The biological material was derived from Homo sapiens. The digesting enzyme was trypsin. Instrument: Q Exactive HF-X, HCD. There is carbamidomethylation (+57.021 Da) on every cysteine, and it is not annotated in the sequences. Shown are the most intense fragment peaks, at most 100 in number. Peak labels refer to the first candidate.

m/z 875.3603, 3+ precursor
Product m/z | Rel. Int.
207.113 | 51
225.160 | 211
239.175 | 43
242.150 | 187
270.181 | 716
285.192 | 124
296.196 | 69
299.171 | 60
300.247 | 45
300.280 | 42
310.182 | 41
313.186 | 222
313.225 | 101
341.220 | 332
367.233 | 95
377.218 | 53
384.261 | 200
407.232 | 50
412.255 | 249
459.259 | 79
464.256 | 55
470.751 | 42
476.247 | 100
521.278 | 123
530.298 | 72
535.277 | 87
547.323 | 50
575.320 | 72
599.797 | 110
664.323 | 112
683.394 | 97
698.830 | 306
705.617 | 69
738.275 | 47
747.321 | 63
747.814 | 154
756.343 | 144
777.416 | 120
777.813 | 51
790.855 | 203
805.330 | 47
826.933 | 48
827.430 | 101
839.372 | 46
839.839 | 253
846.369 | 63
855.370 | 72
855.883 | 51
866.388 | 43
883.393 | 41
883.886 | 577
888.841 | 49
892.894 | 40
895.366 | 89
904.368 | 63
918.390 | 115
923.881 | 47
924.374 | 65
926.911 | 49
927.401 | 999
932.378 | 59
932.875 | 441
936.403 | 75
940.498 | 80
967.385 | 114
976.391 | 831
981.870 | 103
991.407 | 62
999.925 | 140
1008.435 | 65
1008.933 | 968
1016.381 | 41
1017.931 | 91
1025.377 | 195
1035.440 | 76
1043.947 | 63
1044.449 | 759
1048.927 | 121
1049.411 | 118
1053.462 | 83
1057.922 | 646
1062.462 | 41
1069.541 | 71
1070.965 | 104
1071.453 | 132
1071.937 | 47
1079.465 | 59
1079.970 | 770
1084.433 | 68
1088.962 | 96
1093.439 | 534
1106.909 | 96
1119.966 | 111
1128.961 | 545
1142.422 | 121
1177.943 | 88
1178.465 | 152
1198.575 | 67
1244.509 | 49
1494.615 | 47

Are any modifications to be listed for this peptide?
Yes: phosphorylation on S10, phosphorylation on S12, a heavy SILAC label on R18 and a heavy SILAC label on R23.

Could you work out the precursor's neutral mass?
Applying (m/z − 1.00728) × 3 yields 2623.059 Da.

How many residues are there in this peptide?
Length: 23 residues.

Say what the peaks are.
mz,ion
310.182,y2
407.232,y3
464.256,y4
521.278,y5
683.394,y6
940.498,y8
470.751,y8²⁺
1069.541,y9
535.277,y9²⁺
1198.575,y10
599.797,y10²⁺
664.323,y11²⁺
1494.615,y12
747.814,y12²⁺
805.330,y13²⁺
888.841,y14²⁺
981.870,y16²⁺
1025.377,y17²⁺
1106.909,y18²⁺
1142.422,y19²⁺
1177.943,y20²⁺
270.181,b3
341.220,b4
412.255,b5
575.320,b6
698.830,y12-H3PO4²⁺
756.343,y13-H3PO4²⁺
839.839,y14-H3PO4²⁺
904.368,y15-H3PO4²⁺
932.875,y16-H3PO4²⁺
976.391,y17-H3PO4²⁺
1016.381,y17-H2O²⁺
1057.922,y18-H3PO4²⁺
1093.439,y19-H3PO4²⁺
1128.961,y20-H3PO4²⁺
313.225,a4
384.261,a5
547.323,a6
242.150,internal VAA

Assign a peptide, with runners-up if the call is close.
GLVAAYSGES[Phospho]DS[Phospho]EEEQER[Label:13C(6)]GGPER[Label:13C(6)]
Estimated confidence: 0.99

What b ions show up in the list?
b3, b4, b5 and b6.

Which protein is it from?
RNA-binding protein 10 (RBM10, P98175), residues 727 to 749.

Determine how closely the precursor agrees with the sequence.
Error +2.9 ppm vs. calculated m/z 875.3578.